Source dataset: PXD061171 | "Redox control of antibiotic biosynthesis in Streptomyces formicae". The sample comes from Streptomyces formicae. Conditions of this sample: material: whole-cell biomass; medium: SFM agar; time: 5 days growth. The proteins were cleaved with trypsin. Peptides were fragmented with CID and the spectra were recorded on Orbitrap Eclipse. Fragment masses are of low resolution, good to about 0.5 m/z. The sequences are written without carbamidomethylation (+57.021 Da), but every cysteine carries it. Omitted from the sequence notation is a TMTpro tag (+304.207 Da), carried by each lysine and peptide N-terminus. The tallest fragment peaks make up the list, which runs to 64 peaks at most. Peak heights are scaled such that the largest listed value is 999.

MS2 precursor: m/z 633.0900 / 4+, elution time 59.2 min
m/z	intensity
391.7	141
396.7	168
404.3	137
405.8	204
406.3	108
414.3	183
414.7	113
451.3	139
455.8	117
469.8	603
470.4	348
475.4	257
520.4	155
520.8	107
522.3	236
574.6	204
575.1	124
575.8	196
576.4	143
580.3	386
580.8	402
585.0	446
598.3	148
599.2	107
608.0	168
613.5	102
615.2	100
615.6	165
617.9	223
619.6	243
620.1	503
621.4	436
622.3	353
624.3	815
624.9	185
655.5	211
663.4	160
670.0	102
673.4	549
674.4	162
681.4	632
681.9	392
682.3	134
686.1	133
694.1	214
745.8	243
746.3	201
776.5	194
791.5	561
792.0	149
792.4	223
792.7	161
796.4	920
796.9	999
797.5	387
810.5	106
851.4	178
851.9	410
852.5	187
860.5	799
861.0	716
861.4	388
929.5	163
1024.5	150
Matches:
- VAPTHQTEPSRDDGLVAIYR (99%)
PTMs: only the fixed ones | Monoisotopic mass: 2528.3308 Da | Precursor mass error: +0.0 ppm | Explained intensity: 36% | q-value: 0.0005 | Protein match: Type II/IV secretion system ATP hydrolase TadA/VirB11/CpaF, TadA subfamily (KY5_5140, A0A291QF25) | Taxon: Streptomyces formicae | Measured neutral mass: 2528.331 Da
What each peak is:
- 451.3: y3
- 522.3: y4
- 621.4: y5
- 791.5: y7
- 681.4: y12++
- 796.4: y14++
- 860.5: y15++
- 929.5: y16++
- 404.3: b1
- 475.4: b2
- 673.4: b4
- 810.5: b5
- 405.8: b5++
- 469.8: b6++
- 520.4: b7++
- 585.0: b8++
- 674.4: b4 13C